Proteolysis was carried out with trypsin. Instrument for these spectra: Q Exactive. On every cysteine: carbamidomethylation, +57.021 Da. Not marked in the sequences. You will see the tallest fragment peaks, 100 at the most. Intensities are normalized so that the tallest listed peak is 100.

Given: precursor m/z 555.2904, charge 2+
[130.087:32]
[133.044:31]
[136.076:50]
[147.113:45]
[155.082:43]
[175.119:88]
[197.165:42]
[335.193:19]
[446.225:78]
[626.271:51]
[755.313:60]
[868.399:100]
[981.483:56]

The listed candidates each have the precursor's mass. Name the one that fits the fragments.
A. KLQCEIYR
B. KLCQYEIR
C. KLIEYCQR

KLIEYCQR, choice C. Series b and y, matched ions: 3 for A, 3 for B and 5 for C.

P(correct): 0.99
Peak identities: 868.40 -> y6; 175.12 -> y1; 755.31 -> y5; 981.48 -> y7; 626.27 -> y4; 136.08 -> imm Y; 133.04 -> imm C(cam)